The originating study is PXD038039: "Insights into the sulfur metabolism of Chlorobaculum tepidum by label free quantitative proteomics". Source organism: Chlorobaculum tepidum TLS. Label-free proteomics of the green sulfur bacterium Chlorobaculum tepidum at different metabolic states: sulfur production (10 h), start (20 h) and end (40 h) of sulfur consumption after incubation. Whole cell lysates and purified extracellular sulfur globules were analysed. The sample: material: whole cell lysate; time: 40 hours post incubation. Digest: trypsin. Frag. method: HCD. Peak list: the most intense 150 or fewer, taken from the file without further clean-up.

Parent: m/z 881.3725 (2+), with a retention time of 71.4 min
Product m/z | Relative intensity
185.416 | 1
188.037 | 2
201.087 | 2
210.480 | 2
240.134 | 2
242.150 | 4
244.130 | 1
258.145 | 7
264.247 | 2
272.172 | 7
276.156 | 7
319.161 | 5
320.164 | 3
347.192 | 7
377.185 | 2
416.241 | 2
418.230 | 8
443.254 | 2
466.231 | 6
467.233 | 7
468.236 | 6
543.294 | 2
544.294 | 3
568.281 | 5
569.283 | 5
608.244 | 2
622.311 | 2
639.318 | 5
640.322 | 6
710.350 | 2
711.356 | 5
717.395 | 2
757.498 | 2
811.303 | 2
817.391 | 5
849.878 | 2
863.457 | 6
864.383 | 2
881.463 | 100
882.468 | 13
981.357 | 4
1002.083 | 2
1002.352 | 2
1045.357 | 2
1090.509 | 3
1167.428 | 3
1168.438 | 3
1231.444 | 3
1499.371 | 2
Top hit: GM[Oxidation]TDGGHEEDWIAAEK (0.90)
Modifications: oxidation on M2 | Calculated mass: 1760.7312 Da | Mass error: -0.4 ppm | Cleavages seen: 6 of 15 | From protein: DUF2934 domain-containing protein (CT1201, Q8KD53) | Position in protein: 92-107 | Protein's organism: Chlorobaculum tepidum | Measured neutral mass: 1760.730 Da | Residues whose order the peaks leave open: G1-H7, E8-D10, E15-K16
Labelled peaks: y2 +EK 276.156 | y3 +A 347.192 | y4 +A 418.230 | y6 +WI 717.395 | y9 +EED 1090.509 | b10 1045.357 | b11 +W 1231.444 | y2-H2O 258.145 | b7-CH4SO 608.244 | b10-CH4SO 981.357